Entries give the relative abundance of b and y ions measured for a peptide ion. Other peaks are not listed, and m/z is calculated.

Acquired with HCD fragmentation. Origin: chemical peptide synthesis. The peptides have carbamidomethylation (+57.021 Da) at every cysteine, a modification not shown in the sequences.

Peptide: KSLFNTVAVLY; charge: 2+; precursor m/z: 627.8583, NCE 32
• 182.081 ; intensité 57 y1
• 295.165 ; intensité 56 y2
• 329.218 ; intensité 2 b3
• 346.192 ; intensité 4 b6++
• 395.727 ; intensité 12 b7++
• 431.245 ; intensité 12 b8++
• 476.287 ; intensité 4 b4
• 590.330 ; intensité 4 b5
• 691.377 ; intensité 18 b6
• 790.446 ; intensité 25 b7
• 861.483 ; intensité 94 b8
• 960.551 ; intensité 100 b9
• 1073.635 ; intensité 13 b10

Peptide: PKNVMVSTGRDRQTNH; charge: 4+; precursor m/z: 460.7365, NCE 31
• 156.077 ; intensité 64 y1
• 226.155 ; intensité 26 b2
• 285.657 ; intensité 2 b5++
• 340.198 ; intensité 11 b3
• 391.190 ; intensité 3 y10+++
• 424.213 ; intensité 6 y11+++
• 439.266 ; intensité 6 b4
• 447.907 ; intensité 3 b12+++
• 467.893 ; intensité 9 y12+++
• 492.242 ; intensité 4 y8++
• 500.916 ; intensité 12 y13+++
• 538.930 ; intensité 18 y14+++
• 542.766 ; intensité 8 y9++
• 562.290 ; intensité 23 b15+++
• 570.307 ; intensité 6 b5
• 581.629 ; intensité 42 y15+++
• 586.282 ; intensité 57 y10++
• 635.816 ; intensité 76 y11++
• 655.327 ; intensité 4 y5
• 701.336 ; intensité 100 y12++
• 750.870 ; intensité 24 y13++
• 785.910 ; intensité 3 b14++
• 807.892 ; intensité 23 y14++

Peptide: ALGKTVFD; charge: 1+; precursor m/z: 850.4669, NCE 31
• 185.128 ; intensité 16 b2
• 281.113 ; intensité 17 y2
• 370.245 ; intensité 50 b4
• 471.293 ; intensité 100 b5
• 570.361 ; intensité 80 b6
• 666.346 ; intensité 21 y6
• 717.429 ; intensité 39 b7

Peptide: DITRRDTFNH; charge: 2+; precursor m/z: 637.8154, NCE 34
• 156.077 ; intensité 100 y1
• 229.118 ; intensité 9 b2
• 270.120 ; intensité 25 y2
• 321.688 ; intensité 8 b5++
• 330.166 ; intensité 3 b3
• 379.201 ; intensité 37 b6++
• 417.188 ; intensité 6 y3
• 429.725 ; intensité 9 b7++
• 473.236 ; intensité 3 y7++
• 486.267 ; intensité 8 b4
• 503.259 ; intensité 35 b8++
• 518.236 ; intensité 23 y4
• 523.760 ; intensité 5 y8++
• 560.281 ; intensité 58 b9++
• 580.302 ; intensité 71 y9++
• 633.263 ; intensité 3 y5
• 642.368 ; intensité 7 b5
• 757.395 ; intensité 9 b6
• 789.364 ; intensité 4 y6
• 858.443 ; intensité 1 b7
• 945.465 ; intensité 2 y7
• 1005.511 ; intensité 5 b8
• 1119.554 ; intensité 4 b9

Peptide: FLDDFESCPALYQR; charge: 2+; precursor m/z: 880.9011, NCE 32
• 175.119 ; intensité 14 y1
• 261.160 ; intensité 27 b2
• 303.178 ; intensité 14 y2
• 376.187 ; intensité 16 b3
• 466.241 ; intensité 33 y3
• 491.214 ; intensité 17 b4
• 579.325 ; intensité 13 y4
• 638.282 ; intensité 4 b5
• 650.362 ; intensité 6 y5
• 747.415 ; intensité 100 y6
• 767.325 ; intensité 3 b6
• 854.357 ; intensité 1 b7
• 907.445 ; intensité 39 y7
• 994.477 ; intensité 93 y8
• 1123.520 ; intensité 63 y9
• 1270.589 ; intensité 36 y10
• 1385.615 ; intensité 25 y11
• 1500.642 ; intensité 54 y12
• 1613.726 ; intensité 2 y13

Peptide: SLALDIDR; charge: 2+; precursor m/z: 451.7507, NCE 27
• 175.119 ; intensité 7 y1
• 201.123 ; intensité 42 b2
• 272.160 ; intensité 18 b3
• 290.146 ; intensité 2 y2
• 385.245 ; intensité 1 b4
• 403.230 ; intensité 12 y3
• 518.257 ; intensité 30 y4
• 631.341 ; intensité 34 y5
• 702.378 ; intensité 100 y6

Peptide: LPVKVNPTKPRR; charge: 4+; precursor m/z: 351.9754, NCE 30
• 175.119 ; intensité 16 y1
• 252.161 ; intensité 2 y6+++
• 278.688 ; intensité 2 y4++
• 329.211 ; intensité 5 y5++
• 365.896 ; intensité 13 y9+++
• 377.738 ; intensité 29 y6++
• 398.919 ; intensité 12 y10+++
• 428.273 ; intensité 11 y3
• 431.270 ; intensité 37 y11+++
• 434.759 ; intensité 30 y7++
• 484.293 ; intensité 55 y8++
• 548.341 ; intensité 100 y9++
• 556.368 ; intensité 3 y4
• 597.875 ; intensité 44 y10++
• 754.468 ; intensité 8 y6